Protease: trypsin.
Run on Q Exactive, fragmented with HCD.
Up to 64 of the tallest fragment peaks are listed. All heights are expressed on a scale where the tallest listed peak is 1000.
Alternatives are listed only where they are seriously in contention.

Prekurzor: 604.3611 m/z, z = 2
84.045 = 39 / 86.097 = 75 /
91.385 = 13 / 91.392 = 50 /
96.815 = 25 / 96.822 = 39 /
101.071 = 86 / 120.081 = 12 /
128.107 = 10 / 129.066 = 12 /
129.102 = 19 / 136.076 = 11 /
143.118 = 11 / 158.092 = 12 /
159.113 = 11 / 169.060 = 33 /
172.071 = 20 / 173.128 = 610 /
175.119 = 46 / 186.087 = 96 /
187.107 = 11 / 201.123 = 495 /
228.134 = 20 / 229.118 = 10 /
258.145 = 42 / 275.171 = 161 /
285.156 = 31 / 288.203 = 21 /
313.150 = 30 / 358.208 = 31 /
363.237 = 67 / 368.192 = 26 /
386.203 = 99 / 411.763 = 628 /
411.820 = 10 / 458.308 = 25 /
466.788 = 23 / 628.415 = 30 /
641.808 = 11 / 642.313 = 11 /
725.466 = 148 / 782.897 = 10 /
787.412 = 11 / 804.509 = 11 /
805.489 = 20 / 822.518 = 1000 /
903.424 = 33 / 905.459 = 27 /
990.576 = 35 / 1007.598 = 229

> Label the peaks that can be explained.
{"84.045": "immonium Q-NH3", "86.097": "immonium L/I", "101.071": "immonium Q", "158.092": "y1-NH3", "173.128": "a2", "175.119": "y1", "186.087": "GQ internal", "201.123": "b2", "258.145": "b3", "285.156": "VGQ internal", "288.203": "y2", "358.208": "a4", "363.237": "y7++", "368.192": "b4-H2O", "386.203": "b4", "411.763": "y8++", "458.308": "y4", "628.415": "y6", "725.466": "y7", "805.489": "y8-NH3", "822.518": "y8", "990.576": "y10-NH3", "1007.598": "y10"}

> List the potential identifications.
TVGQPPGLAVLR
Match probability: 99%

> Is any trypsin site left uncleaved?
Missed sites: 0.

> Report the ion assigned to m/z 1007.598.
That peak, m/z 1007.598, is y10: the last 10 residues (GQPPGLAVLR), charge 1+.

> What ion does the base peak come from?
m/z 822.518, ion y8, the last 8 residues (PPGLAVLR), charge 1+.

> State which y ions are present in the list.
y1, y2, y4, y6, y7, y8 and y10.